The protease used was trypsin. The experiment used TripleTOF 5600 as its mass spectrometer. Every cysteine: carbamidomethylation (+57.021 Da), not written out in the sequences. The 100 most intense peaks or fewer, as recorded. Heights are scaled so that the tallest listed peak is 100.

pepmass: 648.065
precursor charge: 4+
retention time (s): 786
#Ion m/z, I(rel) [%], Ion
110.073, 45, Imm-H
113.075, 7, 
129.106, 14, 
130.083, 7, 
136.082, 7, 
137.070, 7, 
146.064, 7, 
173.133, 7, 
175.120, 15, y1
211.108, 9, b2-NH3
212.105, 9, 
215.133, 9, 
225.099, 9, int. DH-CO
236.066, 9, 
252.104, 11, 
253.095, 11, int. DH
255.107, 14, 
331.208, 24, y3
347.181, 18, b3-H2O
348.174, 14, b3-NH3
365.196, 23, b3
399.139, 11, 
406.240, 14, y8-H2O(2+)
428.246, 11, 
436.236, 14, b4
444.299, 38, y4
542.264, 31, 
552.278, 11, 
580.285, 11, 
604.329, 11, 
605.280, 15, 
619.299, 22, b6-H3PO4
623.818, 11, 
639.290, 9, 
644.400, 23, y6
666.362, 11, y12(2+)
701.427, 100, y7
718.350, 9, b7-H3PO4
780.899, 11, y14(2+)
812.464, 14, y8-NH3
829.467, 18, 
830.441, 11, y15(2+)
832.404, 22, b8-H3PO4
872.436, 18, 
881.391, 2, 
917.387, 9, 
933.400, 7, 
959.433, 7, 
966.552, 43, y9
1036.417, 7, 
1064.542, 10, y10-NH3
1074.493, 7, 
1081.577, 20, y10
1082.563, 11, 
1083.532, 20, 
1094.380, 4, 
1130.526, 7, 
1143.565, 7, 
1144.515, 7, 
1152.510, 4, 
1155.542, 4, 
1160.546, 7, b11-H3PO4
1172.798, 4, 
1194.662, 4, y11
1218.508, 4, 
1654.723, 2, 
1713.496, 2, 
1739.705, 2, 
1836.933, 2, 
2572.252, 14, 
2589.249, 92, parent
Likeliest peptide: LNHANS[+79.9663]VNVNDHLDHQGSIIGVR
Confidence: almost certain
Modified residues: phosphorylation on S6 | Elemental formula: C105H170N37O38P | Theoretical neutral mass: 2588.2245 Da | Precursor neutral mass: 2588.231 Da | Residues whose order the peaks leave open: L1-H3, N5-N8, N10-D11, H15-Q16, S18-I19, G21-V22